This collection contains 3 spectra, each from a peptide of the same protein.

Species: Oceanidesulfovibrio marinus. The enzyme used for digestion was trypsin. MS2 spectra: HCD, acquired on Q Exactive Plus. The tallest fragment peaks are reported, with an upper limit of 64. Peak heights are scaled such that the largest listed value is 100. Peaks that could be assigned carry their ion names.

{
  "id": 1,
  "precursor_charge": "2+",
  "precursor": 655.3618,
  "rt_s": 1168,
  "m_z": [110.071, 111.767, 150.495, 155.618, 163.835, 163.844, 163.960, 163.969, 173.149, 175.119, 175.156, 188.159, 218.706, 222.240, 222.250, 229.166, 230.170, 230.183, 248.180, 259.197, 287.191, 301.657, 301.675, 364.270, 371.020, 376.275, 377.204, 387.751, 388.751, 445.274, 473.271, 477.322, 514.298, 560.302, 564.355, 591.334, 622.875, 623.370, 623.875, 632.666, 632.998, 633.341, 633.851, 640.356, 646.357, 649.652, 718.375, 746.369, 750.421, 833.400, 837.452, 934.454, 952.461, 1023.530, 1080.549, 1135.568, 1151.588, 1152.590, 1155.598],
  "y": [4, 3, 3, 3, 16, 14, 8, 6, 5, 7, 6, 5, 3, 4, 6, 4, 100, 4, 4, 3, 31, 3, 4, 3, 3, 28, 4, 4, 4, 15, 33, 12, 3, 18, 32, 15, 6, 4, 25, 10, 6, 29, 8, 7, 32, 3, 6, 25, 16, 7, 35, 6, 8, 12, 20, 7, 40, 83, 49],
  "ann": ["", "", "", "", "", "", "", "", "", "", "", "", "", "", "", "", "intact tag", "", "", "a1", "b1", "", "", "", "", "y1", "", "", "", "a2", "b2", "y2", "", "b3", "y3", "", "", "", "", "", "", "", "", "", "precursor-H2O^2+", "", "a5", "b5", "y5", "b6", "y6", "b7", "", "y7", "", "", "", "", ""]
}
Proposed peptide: [+229.1629]-GWSGESTK[+229.1629]
Match confidence: 0.99

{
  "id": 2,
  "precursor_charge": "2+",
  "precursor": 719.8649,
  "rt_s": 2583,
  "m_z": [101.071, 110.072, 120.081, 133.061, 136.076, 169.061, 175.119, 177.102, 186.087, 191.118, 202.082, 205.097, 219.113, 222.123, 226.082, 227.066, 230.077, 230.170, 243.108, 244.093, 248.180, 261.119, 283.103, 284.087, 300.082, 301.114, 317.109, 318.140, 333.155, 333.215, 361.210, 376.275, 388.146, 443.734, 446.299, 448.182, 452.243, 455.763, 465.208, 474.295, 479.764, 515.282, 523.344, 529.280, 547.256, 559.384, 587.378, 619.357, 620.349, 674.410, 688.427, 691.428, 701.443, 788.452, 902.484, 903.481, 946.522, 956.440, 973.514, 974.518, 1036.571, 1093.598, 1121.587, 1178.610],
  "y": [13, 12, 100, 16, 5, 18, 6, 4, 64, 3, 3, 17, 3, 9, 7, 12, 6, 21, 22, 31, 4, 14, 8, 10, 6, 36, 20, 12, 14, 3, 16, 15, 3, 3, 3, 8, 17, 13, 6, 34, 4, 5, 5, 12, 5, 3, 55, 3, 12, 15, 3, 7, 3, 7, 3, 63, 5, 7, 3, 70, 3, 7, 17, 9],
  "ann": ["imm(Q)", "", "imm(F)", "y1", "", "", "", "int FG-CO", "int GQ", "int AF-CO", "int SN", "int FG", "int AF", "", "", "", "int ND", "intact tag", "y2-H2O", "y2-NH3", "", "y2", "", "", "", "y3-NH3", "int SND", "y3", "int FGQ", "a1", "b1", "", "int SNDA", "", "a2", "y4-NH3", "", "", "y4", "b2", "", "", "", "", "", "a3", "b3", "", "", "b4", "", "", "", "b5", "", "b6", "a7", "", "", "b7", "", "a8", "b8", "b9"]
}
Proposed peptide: [+229.1629]-MLISNDAFGQN
Match confidence: 0.99

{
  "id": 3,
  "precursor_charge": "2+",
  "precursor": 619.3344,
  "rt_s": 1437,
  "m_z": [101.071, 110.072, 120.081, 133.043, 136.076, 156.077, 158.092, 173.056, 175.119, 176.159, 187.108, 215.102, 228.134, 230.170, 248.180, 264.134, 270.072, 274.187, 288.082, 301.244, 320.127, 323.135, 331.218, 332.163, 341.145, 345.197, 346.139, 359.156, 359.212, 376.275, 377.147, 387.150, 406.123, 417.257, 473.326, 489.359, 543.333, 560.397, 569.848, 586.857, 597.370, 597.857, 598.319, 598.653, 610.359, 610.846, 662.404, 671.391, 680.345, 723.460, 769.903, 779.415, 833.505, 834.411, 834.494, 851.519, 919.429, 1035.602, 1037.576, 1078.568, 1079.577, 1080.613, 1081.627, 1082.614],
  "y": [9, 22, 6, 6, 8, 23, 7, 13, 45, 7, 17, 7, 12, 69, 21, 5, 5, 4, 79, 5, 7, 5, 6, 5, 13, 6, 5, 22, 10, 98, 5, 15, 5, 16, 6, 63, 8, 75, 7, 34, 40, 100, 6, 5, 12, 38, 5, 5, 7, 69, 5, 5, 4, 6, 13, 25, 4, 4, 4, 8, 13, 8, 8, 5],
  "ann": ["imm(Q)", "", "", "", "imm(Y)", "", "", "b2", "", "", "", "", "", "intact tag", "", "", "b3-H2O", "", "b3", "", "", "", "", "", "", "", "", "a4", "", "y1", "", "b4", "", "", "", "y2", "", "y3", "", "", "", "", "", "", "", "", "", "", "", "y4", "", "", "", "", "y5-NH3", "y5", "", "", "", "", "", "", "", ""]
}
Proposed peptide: GDDVQYALK[+229.1629]
Match confidence: 0.99

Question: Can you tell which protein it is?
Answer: FprA family A-type flavoprotein (DQK91_13865, A0A6P1ZEH7).

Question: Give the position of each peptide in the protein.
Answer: MLISNDAFGQN (162-172), GDDVQYALK (234-242), GWSGESTK (347-354).

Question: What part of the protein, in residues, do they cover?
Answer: The coverage comes to 28 of 403 residues, or 7%.